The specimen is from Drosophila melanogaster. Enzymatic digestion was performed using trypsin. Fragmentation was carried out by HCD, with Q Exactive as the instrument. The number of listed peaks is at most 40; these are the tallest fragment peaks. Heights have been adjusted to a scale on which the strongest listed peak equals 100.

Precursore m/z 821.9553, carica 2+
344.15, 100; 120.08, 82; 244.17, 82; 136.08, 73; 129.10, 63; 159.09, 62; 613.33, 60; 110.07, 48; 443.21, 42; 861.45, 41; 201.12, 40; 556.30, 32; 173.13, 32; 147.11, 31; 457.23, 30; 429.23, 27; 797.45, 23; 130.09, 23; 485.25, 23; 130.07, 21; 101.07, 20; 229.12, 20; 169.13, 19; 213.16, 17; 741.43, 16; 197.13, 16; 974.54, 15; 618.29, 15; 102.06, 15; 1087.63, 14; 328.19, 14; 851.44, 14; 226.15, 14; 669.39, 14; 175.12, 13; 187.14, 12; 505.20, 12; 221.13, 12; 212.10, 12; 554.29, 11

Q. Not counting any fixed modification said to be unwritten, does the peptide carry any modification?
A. Yes, list oxidation on M11.

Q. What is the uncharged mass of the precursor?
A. A neutral mass of 1641.896 Da follows from (m/z − 1.00728) × 2.

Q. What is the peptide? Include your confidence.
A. IDDIVLLGATM(ox)QIPK, near certain

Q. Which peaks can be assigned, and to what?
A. 101.07 (immonium Q), 129.10 (y1-H2O), 130.09 (y1-NH3), 147.11 (y1), 201.12 (a2), 226.15 (y2-H2O), 229.12 (b2), 244.17 (y2), 328.19 (int DIV), 344.15 (b3), 429.23 (a4), 443.21 (int DDIV), 457.23 (b4), 556.30 (b5), 669.39 (b6), 797.45 (y8-CH4SO), 861.45 (y8), 974.54 (y9), 1087.63 (y10)